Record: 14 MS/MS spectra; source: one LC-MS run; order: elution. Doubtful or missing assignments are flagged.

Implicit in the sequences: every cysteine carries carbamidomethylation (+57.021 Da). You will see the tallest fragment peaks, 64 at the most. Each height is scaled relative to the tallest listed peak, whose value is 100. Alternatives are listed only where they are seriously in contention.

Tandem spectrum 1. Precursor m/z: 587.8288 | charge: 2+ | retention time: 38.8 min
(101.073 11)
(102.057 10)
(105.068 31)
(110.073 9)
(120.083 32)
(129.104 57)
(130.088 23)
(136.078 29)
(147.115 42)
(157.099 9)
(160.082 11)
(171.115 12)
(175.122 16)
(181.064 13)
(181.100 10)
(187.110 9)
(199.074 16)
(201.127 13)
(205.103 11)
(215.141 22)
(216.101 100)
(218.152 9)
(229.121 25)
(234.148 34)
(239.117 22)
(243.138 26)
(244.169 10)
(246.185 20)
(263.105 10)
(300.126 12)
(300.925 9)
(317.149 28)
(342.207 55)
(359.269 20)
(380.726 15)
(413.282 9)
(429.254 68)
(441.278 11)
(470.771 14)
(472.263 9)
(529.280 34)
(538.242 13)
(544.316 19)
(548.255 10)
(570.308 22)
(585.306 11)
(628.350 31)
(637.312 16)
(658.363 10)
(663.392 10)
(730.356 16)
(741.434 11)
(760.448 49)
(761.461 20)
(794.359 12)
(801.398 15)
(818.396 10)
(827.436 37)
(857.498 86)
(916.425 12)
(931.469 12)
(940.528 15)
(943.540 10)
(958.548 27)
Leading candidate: SQTPPGAVFAAK as its M+1 isotope
How sure: 99%
Alternatives: n/a
Calculated monoisotopic mass: 1172.6190 Da
Bonds covered: 6 of 11
Assigned peaks:
ion	m/z
imm Q	101.073
imm F	120.083
y1-H2O	129.104
y1-NH3	130.088
y1	147.115
b2-NH3	199.074
y2-NH3	201.127
b2	216.101
y2	218.152
b3-NH3	300.126
b3	317.149
y8++	380.726
y9++	429.254
y10-H2O++	470.771
int PGAVF	472.263
y7	663.392
y8	760.448
y9	857.498
y10	958.548

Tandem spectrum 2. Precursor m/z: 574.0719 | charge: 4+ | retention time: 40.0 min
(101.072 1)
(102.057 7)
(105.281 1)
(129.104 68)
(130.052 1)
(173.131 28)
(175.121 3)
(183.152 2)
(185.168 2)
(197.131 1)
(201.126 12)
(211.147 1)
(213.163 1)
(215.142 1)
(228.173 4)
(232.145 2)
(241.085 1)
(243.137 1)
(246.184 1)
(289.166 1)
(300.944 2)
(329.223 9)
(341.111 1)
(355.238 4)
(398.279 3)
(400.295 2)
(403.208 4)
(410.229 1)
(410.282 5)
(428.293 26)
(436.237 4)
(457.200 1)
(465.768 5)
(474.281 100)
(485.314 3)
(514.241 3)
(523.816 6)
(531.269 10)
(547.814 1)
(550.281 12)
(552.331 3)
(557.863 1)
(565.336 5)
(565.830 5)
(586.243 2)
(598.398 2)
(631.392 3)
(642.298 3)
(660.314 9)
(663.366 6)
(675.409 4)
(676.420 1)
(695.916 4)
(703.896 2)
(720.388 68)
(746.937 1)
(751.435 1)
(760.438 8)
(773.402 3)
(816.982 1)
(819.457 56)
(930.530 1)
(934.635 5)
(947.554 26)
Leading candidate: LVNRKPIIPTEEELEQNNR as its M+1 isotope
How sure: 90%
Alternatives: n/a
Calculated monoisotopic mass: 2291.2234 Da
Bonds covered: 10 of 18
Assigned peaks:
ion	m/z
imm Q	101.072
imm E	102.057
y1	175.121
a2	185.168
b2	213.163
y2	289.166
y3	403.208
y4-NH3	514.241
y4	531.269
b10-H2O++	557.863
b11++	631.392
y5-H2O	642.298
y5	660.314
b12++	695.916
b13-H2O++	751.435
b13++	760.438
y6	773.402
b14++	816.982
b8	934.635

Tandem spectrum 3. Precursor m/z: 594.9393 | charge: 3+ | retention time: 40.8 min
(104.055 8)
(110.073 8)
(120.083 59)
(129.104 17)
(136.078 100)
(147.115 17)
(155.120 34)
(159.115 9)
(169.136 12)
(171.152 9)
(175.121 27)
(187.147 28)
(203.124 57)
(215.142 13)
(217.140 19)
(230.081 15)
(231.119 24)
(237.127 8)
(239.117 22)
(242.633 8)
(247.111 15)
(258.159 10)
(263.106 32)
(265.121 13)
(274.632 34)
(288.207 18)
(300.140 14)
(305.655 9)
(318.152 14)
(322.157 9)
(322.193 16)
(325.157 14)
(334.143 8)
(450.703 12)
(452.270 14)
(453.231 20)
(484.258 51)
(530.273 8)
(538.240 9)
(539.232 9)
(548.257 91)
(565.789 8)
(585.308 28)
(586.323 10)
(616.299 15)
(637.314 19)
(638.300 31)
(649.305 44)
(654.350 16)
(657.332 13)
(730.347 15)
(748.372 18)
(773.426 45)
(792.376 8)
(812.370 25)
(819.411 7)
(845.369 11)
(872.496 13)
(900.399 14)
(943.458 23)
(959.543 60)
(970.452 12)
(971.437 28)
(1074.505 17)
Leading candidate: THN[+0.9840]QGVFDAYTPEM[+15.9949]R
How sure: 80%
Alternatives: THNQ[+0.9840]GVFDAYTPEM[+15.9949]R (15%)
Assigned peaks (best match):
ion	m/z
imm M	104.055
imm H	110.073
imm F	120.083
imm Y	136.078
y1	175.121
b2	239.117
y4-CH4SO++	242.633
y2-CH4SO	258.159
y4++	274.632
y2	322.157
y5++	325.157
int FDA	334.143
b8++	450.703
y4-CH4SO	484.258
b5	539.232
y4	548.257
y5-CH4SO	585.308
b6	638.300
y5	649.305
y6-CH4SO	748.372
y6	812.370
y7-CH4SO	819.411
b8	900.399
b9	971.437

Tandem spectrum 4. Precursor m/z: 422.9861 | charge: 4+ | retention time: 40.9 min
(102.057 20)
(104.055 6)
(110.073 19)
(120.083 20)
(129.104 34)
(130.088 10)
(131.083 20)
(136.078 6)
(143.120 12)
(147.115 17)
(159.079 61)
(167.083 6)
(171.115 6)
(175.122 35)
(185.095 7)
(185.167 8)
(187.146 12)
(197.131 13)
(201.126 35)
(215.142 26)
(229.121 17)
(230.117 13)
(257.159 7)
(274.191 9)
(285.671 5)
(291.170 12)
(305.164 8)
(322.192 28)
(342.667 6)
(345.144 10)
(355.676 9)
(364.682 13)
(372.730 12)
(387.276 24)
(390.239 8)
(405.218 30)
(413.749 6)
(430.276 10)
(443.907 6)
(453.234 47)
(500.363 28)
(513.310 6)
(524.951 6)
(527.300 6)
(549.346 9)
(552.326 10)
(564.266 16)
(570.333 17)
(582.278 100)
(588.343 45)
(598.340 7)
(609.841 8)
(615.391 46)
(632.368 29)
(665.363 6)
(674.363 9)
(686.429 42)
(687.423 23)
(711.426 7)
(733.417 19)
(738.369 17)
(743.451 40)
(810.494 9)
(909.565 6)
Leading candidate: VELEN[+0.9840]GHVVLAHVSGK
How sure: 98%
Alternatives: n/a
Calculated monoisotopic mass: 1687.8893 Da
Bonds covered: 12 of 15
Assigned peaks:
ion	m/z
imm E	102.057
imm H	110.073
y1-H2O	129.104
y1-NH3	130.088
y1	147.115
a2	201.126
b2	229.121
y3	291.170
y4	390.239
y5	527.300
y11++	552.326
y6	598.340
y12++	609.841
y13-H2O++	665.363
y13++	674.363
y7	711.426
y8	810.494
y9	909.565

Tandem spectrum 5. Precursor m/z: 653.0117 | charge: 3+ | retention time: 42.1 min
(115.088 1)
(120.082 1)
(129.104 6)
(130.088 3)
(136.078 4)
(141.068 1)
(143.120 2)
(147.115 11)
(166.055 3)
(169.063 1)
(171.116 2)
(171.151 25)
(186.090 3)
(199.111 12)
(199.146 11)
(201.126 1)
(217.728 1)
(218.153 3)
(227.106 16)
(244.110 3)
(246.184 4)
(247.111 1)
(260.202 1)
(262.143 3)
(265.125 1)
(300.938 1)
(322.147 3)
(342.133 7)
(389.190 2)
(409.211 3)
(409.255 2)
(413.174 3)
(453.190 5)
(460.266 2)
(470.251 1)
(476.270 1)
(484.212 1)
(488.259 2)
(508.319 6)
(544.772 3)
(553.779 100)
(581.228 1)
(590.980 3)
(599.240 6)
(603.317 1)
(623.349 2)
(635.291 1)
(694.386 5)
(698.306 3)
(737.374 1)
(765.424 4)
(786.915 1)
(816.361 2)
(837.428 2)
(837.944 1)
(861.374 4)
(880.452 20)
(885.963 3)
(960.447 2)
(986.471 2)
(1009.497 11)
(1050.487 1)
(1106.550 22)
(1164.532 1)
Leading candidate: ANPTVADHLFDKTVNDAK as its M+1 isotope
How sure: 85%
Alternatives: n/a
Calculated monoisotopic mass: 1954.9749 Da
Bonds covered: 6 of 17
Assigned peaks:
ion	m/z
imm F	120.082
y1-H2O	129.104
y1-NH3	130.088
y1	147.115
b2-NH3	169.063
b2	186.090
y2-NH3	201.126
y2	218.153
y16+++	590.980
y13++	737.374
y14++	786.915
y15++	837.428
y16++	885.963
b11-NH3	1164.532

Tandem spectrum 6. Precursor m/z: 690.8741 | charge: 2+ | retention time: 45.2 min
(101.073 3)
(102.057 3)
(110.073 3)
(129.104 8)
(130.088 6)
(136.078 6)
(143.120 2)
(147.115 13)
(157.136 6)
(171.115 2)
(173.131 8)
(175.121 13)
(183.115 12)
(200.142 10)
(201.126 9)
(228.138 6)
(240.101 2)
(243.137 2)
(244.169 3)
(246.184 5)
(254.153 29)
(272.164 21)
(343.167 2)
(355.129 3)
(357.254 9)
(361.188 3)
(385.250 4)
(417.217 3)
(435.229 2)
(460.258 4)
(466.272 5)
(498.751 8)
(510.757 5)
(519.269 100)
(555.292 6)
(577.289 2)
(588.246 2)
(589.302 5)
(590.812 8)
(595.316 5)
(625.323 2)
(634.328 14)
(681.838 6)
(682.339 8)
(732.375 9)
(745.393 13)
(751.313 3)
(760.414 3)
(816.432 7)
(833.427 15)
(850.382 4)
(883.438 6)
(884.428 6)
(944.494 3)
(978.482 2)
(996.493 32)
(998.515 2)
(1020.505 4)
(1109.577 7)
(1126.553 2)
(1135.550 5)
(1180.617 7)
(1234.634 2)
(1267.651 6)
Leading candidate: ISAIYTHEGYVK
How sure: 99%
Alternatives: n/a
Calculated monoisotopic mass: 1379.7085 Da
Bonds covered: 10 of 11
Specificity: one end was not made by the enzyme
Assigned peaks:
ion	m/z
imm E	102.057
imm H	110.073
y1-H2O	129.104
y1-NH3	130.088
imm Y	136.078
y1	147.115
a2	173.131
b2-H2O	183.115
b2	201.126
a3	244.169
y2	246.184
b3-H2O	254.153
b3	272.164
a4	357.254
b4	385.250
y7++	417.217
int SAIY	435.229
y4	466.272
y8++	498.751
y9++	555.292
y10++	590.812
y5	595.316
y11-H2O++	625.323
y11++	634.328
y6	732.375
y7	833.427
y8-H2O	978.482
y8	996.493
y9	1109.577
b10	1135.550
y10	1180.617
b11	1234.634
y11	1267.651

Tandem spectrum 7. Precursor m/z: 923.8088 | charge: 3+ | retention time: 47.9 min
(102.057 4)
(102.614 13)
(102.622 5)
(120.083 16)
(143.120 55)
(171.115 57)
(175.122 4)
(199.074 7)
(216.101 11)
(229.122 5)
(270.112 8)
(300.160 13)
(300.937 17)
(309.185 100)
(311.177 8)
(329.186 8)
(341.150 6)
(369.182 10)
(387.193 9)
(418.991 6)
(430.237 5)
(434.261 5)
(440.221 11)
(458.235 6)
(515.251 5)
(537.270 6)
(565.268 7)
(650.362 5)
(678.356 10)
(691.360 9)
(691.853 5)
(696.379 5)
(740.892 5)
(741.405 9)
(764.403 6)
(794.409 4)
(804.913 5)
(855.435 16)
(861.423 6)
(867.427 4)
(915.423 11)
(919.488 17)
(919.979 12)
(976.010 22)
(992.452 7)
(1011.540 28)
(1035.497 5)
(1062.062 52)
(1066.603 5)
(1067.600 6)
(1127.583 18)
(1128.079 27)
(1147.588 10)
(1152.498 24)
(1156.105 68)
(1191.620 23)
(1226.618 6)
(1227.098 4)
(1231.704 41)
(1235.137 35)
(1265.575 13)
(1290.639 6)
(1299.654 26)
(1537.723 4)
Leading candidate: AVESAGMTALQTQVGDRYVVEEMRK as its M+1 isotope
How sure: 99%
Alternatives: n/a
Calculated monoisotopic mass: 2767.3633 Da
Bonds covered: 14 of 24
Assigned peaks:
ion	m/z
imm E	102.057
a2	143.120
b2	171.115
int SAG	216.101
int VE	229.122
b3	300.160
int TQV-H2O	311.177
int TQV	329.186
b4-H2O	369.182
b4	387.193
a5	430.237
y3	434.261
b5-H2O	440.221
b5	458.235
b6	515.251
y11++	691.360
y12++	740.892
y13++	804.913
y14++	855.435
y15++	919.488
y16++	976.010
y17++	1011.540
y18++	1062.062
y19++	1127.583
y19++ isotope	1128.079
y20-NH3++	1147.588
y20++	1156.105
y21++	1191.620
y22-NH3++	1226.618
y22++	1235.137
y23-H2O++	1290.639
y23++	1299.654

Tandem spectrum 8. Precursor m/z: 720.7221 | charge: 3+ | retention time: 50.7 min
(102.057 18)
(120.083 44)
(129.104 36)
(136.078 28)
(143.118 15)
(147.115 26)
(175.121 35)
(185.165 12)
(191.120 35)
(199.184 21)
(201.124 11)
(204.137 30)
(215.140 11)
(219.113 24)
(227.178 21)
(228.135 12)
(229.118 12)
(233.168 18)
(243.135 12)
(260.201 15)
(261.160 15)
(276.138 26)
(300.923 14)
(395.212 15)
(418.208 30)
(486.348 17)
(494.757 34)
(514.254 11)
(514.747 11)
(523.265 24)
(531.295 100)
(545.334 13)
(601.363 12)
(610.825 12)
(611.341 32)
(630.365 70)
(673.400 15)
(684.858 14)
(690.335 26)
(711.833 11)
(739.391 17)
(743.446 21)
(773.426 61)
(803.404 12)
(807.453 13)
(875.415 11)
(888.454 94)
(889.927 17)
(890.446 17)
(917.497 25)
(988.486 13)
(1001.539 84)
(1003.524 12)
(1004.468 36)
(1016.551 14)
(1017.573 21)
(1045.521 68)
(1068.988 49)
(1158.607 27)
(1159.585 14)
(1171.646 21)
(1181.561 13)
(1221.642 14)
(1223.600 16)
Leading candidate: IRGESM[+15.9949]INAGILDGDDVIVR as its M+1 isotope
How sure: 99%
Alternatives: n/a
Calculated monoisotopic mass: 2158.1052 Da
Bonds covered: 8 of 19
Assigned peaks:
ion	m/z
imm E	102.057
y1	175.121
y4	486.348
b9++	494.757
b10-H2O++	514.254
b10-NH3++	514.747
b10++	523.265
b13-H2O++	684.858
b6	690.335
y7	773.426
y8	888.454
y9	1001.539
b10	1045.521
b11	1158.607
y11	1171.646

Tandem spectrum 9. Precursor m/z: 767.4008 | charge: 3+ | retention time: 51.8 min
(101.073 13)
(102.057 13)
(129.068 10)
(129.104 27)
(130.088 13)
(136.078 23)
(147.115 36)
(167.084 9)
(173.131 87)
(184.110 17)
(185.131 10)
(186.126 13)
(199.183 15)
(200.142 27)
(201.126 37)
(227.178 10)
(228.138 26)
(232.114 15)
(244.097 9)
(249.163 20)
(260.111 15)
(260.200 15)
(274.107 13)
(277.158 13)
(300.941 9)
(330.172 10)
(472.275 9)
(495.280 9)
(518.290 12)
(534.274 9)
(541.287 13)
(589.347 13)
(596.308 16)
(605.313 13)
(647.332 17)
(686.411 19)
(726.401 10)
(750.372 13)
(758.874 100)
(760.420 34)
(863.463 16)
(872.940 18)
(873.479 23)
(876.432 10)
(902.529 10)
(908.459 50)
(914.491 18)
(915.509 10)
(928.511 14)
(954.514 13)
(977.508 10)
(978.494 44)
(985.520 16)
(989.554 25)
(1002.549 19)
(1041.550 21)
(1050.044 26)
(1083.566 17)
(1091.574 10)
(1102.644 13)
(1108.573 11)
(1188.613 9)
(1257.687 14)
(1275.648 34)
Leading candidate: SIETADKMQLVEDLYRPYK as its M+1 isotope
How sure: 85%
Alternatives: n/a
Calculated monoisotopic mass: 2298.1566 Da
Bonds covered: 7 of 18
Assigned peaks:
ion	m/z
imm Q	101.073
imm E	102.057
y1-H2O	129.104
y1-NH3	130.088
imm Y	136.078
y1	147.115
a2	173.131
b2	201.126
b3	330.172
y5	726.401
b8	876.432
y7	954.514
y16++	985.520
y17++	1050.044
y8	1083.566

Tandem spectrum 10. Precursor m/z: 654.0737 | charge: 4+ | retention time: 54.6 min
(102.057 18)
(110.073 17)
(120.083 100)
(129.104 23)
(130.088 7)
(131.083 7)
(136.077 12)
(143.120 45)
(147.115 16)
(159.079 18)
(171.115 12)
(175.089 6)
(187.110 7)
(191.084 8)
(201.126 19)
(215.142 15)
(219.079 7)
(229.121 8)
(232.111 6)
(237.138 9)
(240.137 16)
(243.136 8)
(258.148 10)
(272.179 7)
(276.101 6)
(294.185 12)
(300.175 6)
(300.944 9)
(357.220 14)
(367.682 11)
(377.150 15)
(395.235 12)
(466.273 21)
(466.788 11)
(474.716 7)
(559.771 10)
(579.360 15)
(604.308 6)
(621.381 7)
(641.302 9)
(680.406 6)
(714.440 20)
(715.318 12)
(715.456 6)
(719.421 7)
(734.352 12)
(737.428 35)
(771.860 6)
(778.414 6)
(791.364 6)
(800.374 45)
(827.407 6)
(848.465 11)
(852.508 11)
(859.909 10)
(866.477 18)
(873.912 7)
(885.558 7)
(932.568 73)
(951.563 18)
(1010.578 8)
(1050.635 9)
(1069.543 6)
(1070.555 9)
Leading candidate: GITGGHTEDLHYFNGFEGTLATFK as its M+1 isotope
How sure: 98%
Alternatives: n/a
Calculated monoisotopic mass: 2611.2343 Da
Bonds covered: 13 of 23
Assigned peaks:
ion	m/z
imm E	102.057
imm H	110.073
imm F	120.083
y1-H2O	129.104
y1-NH3	130.088
int TG-CO	131.083
imm Y	136.077
a2	143.120
y1	147.115
int TG	159.079
b2	171.115
int DL-CO	201.126
int IT	215.142
int DL	229.121
y2	294.185
y3	395.235
y4	466.273
b11++	559.771
y5	579.360
b12++	641.302
y6	680.406
y7-H2O	719.421
y7	737.428
b14++	771.860
b15-H2O++	791.364
b15++	800.374
y8-H2O	848.465
y8	866.477
b16++	873.912
y10	1070.555

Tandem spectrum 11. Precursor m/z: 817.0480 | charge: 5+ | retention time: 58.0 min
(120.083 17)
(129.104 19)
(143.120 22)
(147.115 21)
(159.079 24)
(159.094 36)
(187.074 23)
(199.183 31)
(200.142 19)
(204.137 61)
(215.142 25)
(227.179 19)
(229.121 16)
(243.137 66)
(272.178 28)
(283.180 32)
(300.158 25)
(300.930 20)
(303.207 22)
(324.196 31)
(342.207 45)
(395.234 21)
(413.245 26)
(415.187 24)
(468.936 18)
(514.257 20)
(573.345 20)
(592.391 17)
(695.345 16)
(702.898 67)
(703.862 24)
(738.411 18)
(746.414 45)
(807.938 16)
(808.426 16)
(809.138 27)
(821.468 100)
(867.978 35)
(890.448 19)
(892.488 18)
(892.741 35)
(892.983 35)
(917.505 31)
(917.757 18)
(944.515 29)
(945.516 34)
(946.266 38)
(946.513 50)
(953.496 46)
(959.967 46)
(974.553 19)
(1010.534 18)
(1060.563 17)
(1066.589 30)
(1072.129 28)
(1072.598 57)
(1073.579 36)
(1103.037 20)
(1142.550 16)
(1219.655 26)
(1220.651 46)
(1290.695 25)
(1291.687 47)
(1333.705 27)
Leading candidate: N[+0.9840]AIDVGSRPWGESVWPGKPVLVGSVSPAGISGALANHQIR as its M+1 isotope
How sure: 90%
Alternatives: n/a
Calculated monoisotopic mass: 4079.1341 Da
Bonds covered: 11 of 39
Assigned peaks:
ion	m/z
a2	159.079
imm W	159.094
b2	187.074
int PGK	283.180
b3	300.158
b4	415.187
y14+++	468.936
b5	514.257
int PGKPVL	592.391
y14++	702.898
y6	738.411
y15++	746.414
y25+++	809.138
y18++	867.978
y19++	917.505
y10	1066.589

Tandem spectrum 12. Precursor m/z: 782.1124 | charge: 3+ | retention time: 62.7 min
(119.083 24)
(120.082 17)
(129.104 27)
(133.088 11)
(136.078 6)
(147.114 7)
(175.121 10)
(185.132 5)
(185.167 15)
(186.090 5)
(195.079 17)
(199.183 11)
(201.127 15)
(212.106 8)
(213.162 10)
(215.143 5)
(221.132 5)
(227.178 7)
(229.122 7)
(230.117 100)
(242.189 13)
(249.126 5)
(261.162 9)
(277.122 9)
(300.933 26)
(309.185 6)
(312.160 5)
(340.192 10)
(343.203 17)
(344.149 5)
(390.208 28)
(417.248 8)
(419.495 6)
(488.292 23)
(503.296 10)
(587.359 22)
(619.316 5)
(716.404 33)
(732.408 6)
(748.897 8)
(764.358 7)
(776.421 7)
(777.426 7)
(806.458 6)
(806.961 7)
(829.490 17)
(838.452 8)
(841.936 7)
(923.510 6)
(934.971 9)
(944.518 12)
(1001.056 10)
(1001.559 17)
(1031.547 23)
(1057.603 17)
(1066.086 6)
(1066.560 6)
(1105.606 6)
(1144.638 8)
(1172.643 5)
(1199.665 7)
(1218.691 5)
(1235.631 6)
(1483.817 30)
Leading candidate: TQIFELKPLEISDIEVAIER as its M+1 isotope
How sure: 99%
Alternatives: n/a
Calculated monoisotopic mass: 2342.2733 Da
Bonds covered: 14 of 19
Assigned peaks:
ion	m/z
imm F	120.082
y1	175.121
int AI	185.132
int IS	201.127
b2-H2O	212.106
int DI	229.122
b2	230.117
int LK	242.189
int FE-CO	249.126
int IF	261.162
int FE	277.122
int PLE	340.192
b3	343.203
int IFE	390.208
y3	417.248
y4	488.292
int IFEL	503.296
y5	587.359
b5	619.316
y6	716.404
b6	732.408
y14++	806.458
y14++ isotope	806.961
y7	829.490
y8	944.518
y17++	1001.056
y17++ isotope	1001.559
y9	1031.547
y18++	1057.603
y10	1144.638
y13	1483.817

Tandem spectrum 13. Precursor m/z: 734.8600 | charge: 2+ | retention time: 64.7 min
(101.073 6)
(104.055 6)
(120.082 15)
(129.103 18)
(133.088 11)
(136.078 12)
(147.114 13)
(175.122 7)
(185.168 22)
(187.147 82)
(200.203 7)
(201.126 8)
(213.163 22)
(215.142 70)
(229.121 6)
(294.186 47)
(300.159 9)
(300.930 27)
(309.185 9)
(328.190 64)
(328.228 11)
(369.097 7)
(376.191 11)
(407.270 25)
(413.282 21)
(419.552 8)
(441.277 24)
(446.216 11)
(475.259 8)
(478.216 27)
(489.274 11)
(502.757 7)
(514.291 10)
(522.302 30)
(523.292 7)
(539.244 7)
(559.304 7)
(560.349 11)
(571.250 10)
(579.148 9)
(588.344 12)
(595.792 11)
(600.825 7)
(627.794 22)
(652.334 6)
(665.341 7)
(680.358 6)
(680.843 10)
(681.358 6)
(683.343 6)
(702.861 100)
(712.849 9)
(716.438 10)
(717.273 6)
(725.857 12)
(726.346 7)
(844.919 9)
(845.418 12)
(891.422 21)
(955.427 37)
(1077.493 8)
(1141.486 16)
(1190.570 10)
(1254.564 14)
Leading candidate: TLLADPELLLM[+15.9949]EG plus a calcium ion in place of two protons (+37.947 Da), site not determined
How sure: 40%
Alternatives: n/a
Assigned peaks:
ion	m/z
imm M	104.055
a2	187.147
b2	215.142
int LAD	300.159
b3	328.228
b5	514.291
precursor-CH4SO++	702.861
precursor-H2O++	725.857
precursor-NH3++	726.346
b8	891.422
y8	955.427
y10-CH4SO	1077.493
y10	1141.486
y11-CH4SO	1190.570
y11	1254.564

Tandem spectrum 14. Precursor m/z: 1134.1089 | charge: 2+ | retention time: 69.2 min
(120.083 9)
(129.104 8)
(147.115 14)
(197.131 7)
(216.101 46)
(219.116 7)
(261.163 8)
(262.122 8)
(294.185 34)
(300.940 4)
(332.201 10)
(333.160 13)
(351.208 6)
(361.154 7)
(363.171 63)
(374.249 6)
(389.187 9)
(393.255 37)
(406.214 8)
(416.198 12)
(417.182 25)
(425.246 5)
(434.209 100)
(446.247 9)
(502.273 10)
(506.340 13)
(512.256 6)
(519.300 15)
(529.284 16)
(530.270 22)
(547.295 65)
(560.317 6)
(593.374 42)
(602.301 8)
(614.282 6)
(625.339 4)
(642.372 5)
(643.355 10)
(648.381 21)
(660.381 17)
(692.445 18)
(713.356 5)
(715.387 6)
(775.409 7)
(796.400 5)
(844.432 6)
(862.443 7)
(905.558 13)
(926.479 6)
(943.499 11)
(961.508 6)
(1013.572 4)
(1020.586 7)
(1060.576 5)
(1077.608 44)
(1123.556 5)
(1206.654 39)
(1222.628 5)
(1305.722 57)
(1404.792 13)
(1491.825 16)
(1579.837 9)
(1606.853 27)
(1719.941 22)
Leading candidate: TNFAIIDSVVEGDNVVSIVFK as its M+1 isotope
How sure: 90%
Alternatives: n/a
Calculated monoisotopic mass: 2265.1893 Da
Bonds covered: 18 of 20
Assigned peaks:
ion	m/z
imm F	120.083
y1-H2O	129.104
y1	147.115
b2	216.101
int FA	219.116
int NF	262.122
y2	294.185
int FAI	332.201
int NFA	333.160
b3	363.171
y3	393.255
a4	406.214
b4-H2O	416.198
b4-NH3	417.182
b4	434.209
int NFAI	446.247
y4	506.340
a5	519.300
b5-H2O	529.284
b5-NH3	530.270
b5	547.295
y5	593.374
b6-H2O	642.372
b6-NH3	643.355
b6	660.381
y6	692.445
b7	775.409
b8-H2O	844.432
b8	862.443
y8	905.558
b9-H2O	943.499
b9	961.508
y9	1020.586
b10	1060.576
y10	1077.608
y11	1206.654
y12	1305.722
y13	1404.792
y14	1491.825
y15	1606.853
y16	1719.941

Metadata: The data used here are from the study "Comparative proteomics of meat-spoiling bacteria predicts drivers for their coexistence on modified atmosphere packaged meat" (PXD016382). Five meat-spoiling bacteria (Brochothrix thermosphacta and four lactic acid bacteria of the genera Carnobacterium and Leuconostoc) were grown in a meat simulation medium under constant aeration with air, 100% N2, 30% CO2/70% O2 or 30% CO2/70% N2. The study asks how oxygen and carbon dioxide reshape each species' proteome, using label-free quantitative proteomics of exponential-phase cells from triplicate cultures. Sample details: material: bacterial cells; medium: meat simulation medium; time: exponential growth phase. The protease here was trypsin. MS instrument: Q Exactive HF-X | fragmentation: HCD.